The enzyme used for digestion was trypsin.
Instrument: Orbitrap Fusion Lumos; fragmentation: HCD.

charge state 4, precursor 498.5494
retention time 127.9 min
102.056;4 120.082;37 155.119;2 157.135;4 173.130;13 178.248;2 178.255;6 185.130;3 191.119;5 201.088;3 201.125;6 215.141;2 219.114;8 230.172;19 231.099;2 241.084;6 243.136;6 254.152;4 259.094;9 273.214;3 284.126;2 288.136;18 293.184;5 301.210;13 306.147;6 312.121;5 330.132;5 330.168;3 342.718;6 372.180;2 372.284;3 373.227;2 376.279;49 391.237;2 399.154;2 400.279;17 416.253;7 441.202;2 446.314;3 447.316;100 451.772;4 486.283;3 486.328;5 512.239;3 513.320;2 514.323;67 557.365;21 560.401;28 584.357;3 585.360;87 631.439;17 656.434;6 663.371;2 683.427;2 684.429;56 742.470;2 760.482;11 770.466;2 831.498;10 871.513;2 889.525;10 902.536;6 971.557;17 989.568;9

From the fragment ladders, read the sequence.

Precursor: m/z 498.5494; charge: 4+; neutral mass: 1990.168 Da.

y-ion ladder, read starting at the C-terminus, from H2O plus a proton (19.018):
y1 376.279: +357.261 = K(+229.16)
y2 447.316: +71.037 = A
y3 560.401: +113.085 = L/I
y4 631.439: +71.038 = A
y5 760.482: +129.043 = E
y6 889.525: +129.043 = E
Remaining mass between the last y ion and MH+: 1101.65 = residues left unassigned

The b ladder begins at 1.007 (a proton) and is read from the N-terminus:
b1 301.210: +300.203 = A with the terminal +229.16
b2 400.279: +99.069 = V
b3 514.323: +114.044 = N
b4 585.360: +71.037 = A
b5 684.429: +99.069 = V
b6 831.498: +147.069 = F
b7 902.536: +71.038 = A
b8 989.568: +87.032 = S

Across the two ladders, b 989.568 to the complement of y 889.525: 113.09 = L/I

(+229.16)-AVNAVFASIEEALAK(+229.16) matches; calculated mass 1990.150 Da. These steps cannot tell L from I.

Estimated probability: 0.99
Peak identities: 102.056 (imm(E)) | 120.082 (imm(F)) | 157.135 (int. AL-CO) | 173.130 (int. SI-CO) | 185.130 (int. AL) | 191.119 (int. FA-CO) | 201.088 (int. EA) | 201.125 (int. SI) | 215.141 (int. IE-CO) | 219.114 (int. FA) | 230.172 (cleaved tag) | 231.099 (int. EE-CO) | 241.084 (int. EE-H2O) | 243.136 (int. IE) | 259.094 (int. EE) | 273.214 (a1) | 288.136 (int. FAS-H2O) | 301.210 (b1) | 306.147 (int. FAS) | 312.121 (int. EEA-H2O) | 330.132 (int. EEA) | 330.168 (int. SIE) | 372.180 (int. IEE) | 372.284 (a2) | 376.279 (y1) | 400.279 (b2) | 447.316 (y2) | 486.328 (a3) | 514.323 (b3) | 557.365 (a4) | 560.401 (y3) | 585.360 (b4) | 631.439 (y4) | 656.434 (a5) | 684.429 (b5) | 742.470 (y5-H2O) | 760.482 (y5) | 831.498 (b6) | 871.513 (y6-H2O) | 889.525 (y6) | 902.536 (b7) | 971.557 (b8-H2O) | 989.568 (b8)